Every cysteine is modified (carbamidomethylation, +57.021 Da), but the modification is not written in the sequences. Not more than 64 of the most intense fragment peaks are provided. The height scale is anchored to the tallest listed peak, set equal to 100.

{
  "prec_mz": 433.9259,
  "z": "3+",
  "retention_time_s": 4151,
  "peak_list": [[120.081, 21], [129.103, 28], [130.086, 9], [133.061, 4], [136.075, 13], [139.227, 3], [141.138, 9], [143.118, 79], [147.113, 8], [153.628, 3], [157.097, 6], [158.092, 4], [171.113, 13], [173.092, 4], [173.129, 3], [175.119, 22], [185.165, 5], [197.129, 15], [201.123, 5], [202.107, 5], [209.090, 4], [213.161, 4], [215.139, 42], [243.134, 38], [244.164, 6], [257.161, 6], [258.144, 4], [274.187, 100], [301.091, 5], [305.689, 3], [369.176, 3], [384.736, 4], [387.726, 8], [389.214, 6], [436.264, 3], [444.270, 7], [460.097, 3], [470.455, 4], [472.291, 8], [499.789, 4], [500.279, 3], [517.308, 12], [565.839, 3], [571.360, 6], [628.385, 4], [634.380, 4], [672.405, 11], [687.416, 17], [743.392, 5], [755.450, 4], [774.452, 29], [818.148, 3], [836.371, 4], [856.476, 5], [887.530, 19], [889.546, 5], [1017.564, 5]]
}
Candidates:
* AVLELSGLKDVR [0.99]
PTMs: none | Elemental formula: C57H102N16O18 | Mass error: +0.1 ppm | Intensity explained: 65% | Bond coverage: 8 of 11 | Order taken from the database: A1-V2, L3-E4, G7-L8
Fragment assignments: {"143.118": "a2", "158.092": "y1-NH3", "171.113": "b2", "173.129": "LS-CO internal", "175.119": "y1", "185.165": "VL-CO internal", "201.123": "LS internal", "213.161": "VL internal", "215.139": "LE-CO internal", "243.134": "LE internal", "257.161": "y2-NH3", "258.144": "LSG internal", "274.187": "y2", "387.726": "y7^2", "389.214": "y3", "444.270": "y8^2", "499.789": "y9-H2O^2", "500.279": "y4-NH3", "517.308": "y4", "687.416": "y6", "774.452": "y7", "887.530": "y8"}

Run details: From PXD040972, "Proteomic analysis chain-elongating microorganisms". Recorded for this sample: organism: Clostridium kluyveri-dominated enrichment culture; material: cell pellet; medium: mineral medium. Proteolysis: trypsin. Note that the data were acquired on Q Exactive with HCD fragmentation.